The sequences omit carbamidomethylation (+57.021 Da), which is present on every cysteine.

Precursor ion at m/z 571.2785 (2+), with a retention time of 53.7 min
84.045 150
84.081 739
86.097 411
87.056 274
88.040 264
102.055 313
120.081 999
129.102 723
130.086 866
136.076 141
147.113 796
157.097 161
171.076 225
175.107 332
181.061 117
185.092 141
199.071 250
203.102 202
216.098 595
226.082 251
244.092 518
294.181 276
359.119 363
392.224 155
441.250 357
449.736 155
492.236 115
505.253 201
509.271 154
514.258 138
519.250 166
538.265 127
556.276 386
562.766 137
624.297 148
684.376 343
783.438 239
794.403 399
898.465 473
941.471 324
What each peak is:
120.081 immonium F
130.086 y1-NH3
147.113 y1
84.081 immonium K-NH3
129.102 y1-H2O
216.098 a2
244.092 b2
898.465 y7
556.276 y4
359.119 b3
441.250 y3
684.376 y5
102.055 immonium E
294.181 y2
87.056 a1
88.040 immonium D
226.082 b2-H2O
783.438 y6
505.253 y8-H2O^2
449.736 y7^2
392.224 y6^2
84.045 immonium E-H2O
514.258 y8^2
562.766 p-NH3^2
538.265 y4-H2O
Best hit: NEDVKDFFK [very strong]
PTMs: none
Chemical formula: C52H76N12O17
Theoretical neutral mass: 1140.5451 Da
Mass error: -2.4 ppm
Intensity explained: 75%
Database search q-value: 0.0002
Protein: Uncharacterized protein (PBR_0153, D8DXW8)
Residues whose order the peaks leave open: none

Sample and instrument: Origin (species): Segatella baroniae B14. Sample details: strain: B14; material: cells; medium: M2-B. Proteins were subjected to digestion with trypsin. Acquisition details: instrument Q Exactive HF, fragmentation HCD.